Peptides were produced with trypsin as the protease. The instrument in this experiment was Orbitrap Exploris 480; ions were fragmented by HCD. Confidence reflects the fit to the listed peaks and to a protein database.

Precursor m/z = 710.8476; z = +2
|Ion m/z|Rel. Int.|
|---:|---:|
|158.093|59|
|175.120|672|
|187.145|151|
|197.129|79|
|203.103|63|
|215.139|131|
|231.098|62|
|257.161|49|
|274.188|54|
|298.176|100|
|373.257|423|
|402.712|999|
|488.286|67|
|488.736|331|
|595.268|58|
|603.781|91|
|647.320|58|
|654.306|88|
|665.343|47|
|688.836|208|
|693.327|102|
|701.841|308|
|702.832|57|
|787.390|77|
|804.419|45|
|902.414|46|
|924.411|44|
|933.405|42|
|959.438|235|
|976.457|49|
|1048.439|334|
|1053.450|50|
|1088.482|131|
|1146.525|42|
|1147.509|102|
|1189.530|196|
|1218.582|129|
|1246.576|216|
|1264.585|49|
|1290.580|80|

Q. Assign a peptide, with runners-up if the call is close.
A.
  LTTEGDC(cam)RDVVR - 0.99

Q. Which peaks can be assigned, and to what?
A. y1-NH3 (158.093), y1 (175.120), a2 (187.145), b2-H2O (197.129), internal-TT (203.103), b2 (215.139), internal-TE (231.098), y2-NH3 (257.161), y2 (274.188), b3-H2O (298.176), y3 (373.257), y6++ (402.712), y4 (488.286), y8++ (488.736), y10-NH3++ (595.268), y10++ (603.781), y11++ (654.306), precursor-H2O++ (701.841), y6-NH3 (787.390), y6 (804.419), y7-NH3 (902.414), b8 (933.405), y8-NH3 (959.438), y8 (976.457), b9 (1048.439), y9-NH3 (1088.482), b10 (1147.509), y10-NH3 (1189.530), a11 (1218.582), b11 (1246.576), y11-NH3 (1290.580)

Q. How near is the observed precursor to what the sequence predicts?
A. Computed m/z 710.8461, giving +2.1 ppm error.

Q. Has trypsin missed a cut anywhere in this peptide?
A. No cut occurred after R8, so the count is 1.

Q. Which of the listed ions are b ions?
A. b2, b8, b9, b10 and b11.

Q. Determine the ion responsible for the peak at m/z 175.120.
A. What appears at m/z 175.120 is y1, namely the last residue (R), charge 1+.